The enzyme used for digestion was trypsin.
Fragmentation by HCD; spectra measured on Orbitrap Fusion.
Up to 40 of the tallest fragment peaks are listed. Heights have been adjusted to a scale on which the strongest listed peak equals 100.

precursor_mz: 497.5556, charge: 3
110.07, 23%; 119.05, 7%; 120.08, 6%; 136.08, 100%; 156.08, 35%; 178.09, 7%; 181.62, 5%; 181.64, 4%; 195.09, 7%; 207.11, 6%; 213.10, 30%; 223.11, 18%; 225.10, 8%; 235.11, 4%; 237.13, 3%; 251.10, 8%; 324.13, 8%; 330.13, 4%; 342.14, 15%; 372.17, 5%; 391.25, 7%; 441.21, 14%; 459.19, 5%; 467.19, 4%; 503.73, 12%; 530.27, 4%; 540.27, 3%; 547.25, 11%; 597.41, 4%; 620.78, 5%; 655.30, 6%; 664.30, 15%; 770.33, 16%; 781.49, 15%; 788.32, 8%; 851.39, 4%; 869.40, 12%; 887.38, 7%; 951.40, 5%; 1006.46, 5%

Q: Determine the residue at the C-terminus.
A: That is histidine (H).

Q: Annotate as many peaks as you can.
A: y1 = 156.08, y2 = 213.10, y3 = 342.14, y4 = 441.21, y5 = 540.27, y6 = 655.30, y7 = 770.33, y8 = 869.40, y9 = 1006.46, y9^2+ = 503.73, y10^2+ = 547.25, y11^2+ = 620.78, y12^2+ = 664.30, b2 = 251.10, y2-H2O = 195.09, y3-H2O = 324.13, y8-H2O = 851.39, a2 = 223.11, int. SF-CO = 207.11, int. SH = 225.10, int. SF = 235.11, int. HV = 237.13, int. VDD = 330.13, int. FSH = 372.17, int. SFSH = 459.19, int. HVDD = 467.19, Imm-H = 110.07, Imm-F = 120.08, Imm-Y = 136.08

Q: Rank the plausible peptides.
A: YSFSHVDDVVEGH, 0.99

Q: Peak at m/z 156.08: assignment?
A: m/z 156.08 is y1: the last residue (H), charge 1+.

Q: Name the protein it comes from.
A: RNA helicase (AXX17_At4g38160, A0A178US90), residues 767 to 779 (not unique: other genes encoding it, 3).

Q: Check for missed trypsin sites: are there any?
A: No missed cleavages.